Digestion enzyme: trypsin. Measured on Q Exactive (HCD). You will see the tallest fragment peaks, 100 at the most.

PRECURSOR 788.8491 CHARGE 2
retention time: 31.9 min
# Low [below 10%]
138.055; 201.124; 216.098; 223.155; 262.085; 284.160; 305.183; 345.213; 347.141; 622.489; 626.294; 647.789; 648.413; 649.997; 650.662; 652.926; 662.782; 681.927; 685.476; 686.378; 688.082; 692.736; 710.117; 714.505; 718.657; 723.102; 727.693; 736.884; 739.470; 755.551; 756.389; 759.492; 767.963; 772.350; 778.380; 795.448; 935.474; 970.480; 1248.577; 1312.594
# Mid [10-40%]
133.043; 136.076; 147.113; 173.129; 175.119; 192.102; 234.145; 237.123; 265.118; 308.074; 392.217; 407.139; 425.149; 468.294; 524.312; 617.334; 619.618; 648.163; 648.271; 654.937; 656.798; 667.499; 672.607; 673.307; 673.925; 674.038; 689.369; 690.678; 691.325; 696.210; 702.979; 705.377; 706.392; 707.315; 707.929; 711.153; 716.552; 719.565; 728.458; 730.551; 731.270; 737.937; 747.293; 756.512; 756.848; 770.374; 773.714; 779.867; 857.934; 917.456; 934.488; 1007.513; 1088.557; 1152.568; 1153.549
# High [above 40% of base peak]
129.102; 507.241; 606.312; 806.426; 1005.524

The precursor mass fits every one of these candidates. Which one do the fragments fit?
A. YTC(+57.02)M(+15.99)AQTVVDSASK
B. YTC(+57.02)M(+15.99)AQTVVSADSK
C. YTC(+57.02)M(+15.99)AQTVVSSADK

It's A: YTC(+57.02)M(+15.99)AQTVVDSASK. b and y ion matches: 16 for A, 14 for B and 13 for C.

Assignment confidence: 90%
Assigned peaks:
ion	m/z
y1	147.113
y2	234.145
y3	305.183
y4	392.217
y5	507.241
y6	606.312
y7	705.377
y8	806.426
y9	934.488
y10	1005.524
y11	1152.568
y12	1312.594
y12^2+	656.798
y13^2+	707.315
b2	265.118
b3	425.149
y1-H2O	129.102
y9-NH3	917.456
y11-CH4SO	1088.557
y12-H2O^2+	647.789
b3-H2O	407.139
a2	237.123
internal M(+15.99)AQ	347.141
imm(C(cam))	133.043
imm(Y)	136.076